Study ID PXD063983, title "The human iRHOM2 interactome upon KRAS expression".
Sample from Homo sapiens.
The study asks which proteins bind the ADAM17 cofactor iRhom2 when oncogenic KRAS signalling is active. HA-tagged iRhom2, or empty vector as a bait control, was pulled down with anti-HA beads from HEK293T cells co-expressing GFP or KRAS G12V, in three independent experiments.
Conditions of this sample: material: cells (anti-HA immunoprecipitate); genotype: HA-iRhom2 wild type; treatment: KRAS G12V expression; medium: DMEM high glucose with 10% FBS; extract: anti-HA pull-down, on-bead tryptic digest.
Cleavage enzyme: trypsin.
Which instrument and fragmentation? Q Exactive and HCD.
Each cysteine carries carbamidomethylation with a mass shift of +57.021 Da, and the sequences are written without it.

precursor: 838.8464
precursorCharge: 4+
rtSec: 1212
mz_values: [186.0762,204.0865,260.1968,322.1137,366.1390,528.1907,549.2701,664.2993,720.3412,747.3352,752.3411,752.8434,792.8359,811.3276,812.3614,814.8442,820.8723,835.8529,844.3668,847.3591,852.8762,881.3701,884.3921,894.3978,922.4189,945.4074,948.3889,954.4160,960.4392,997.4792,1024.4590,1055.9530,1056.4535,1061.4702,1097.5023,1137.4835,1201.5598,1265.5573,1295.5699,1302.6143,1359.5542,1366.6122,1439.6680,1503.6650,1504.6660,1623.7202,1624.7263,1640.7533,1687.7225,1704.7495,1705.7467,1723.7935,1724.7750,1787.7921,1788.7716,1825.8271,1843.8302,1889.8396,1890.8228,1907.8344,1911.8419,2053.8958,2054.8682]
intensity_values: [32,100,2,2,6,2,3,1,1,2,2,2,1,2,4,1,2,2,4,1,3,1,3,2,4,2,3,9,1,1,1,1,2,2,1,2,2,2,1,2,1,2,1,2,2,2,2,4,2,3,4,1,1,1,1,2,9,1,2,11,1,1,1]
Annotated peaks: 260.20 y2; 549.27 y4; 664.30 y5; 811.33 y6; 948.39 y7; 1061.47 y8; 1265.56 y10; 1366.61 y11; 1503.67 y12; 752.34 y12²⁺; 747.34 y6-CH4SO; 884.39 y7-CH4SO; 997.48 y8-CH4SO; 1201.56 y10-CH4SO; 1302.61 y11-CH4SO; 1439.67 y12-CH4SO; 720.34 y12-CH4SO²⁺; 322.11 b3-NH3; 186.08 HexNAc-H2O oxonium; 204.09 HexNAc oxonium; 366.14 HexHexNAc oxonium; 528.19 Hex2HexNAc oxonium; 852.88 Y0²⁺; 954.42 Y1²⁺; 1055.95 Y2²⁺; 1704.75 Y0; 1907.83 Y1; 2053.90 Y1+Fuc; 752.84 y12²⁺ isotope; 1056.45 Y2²⁺ isotope; 1504.67 y12 isotope; 1705.75 Y0 isotope
Best candidate: SN[+1647.6132]HTGFLHM[+15.9949]DCEIK - 90%
Modified residues: an N-glycan of composition HexNAc5Hex3Fuc1 on N2 and oxidation on M9; Theoretical neutral mass: 3351.3528 Da; Precursor error: +1.1 ppm; Intensity explained: 77%; Cleavages seen: 9 of 13; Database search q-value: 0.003; Protein's organism: Homo sapiens; Neutral mass: 3351.356 Da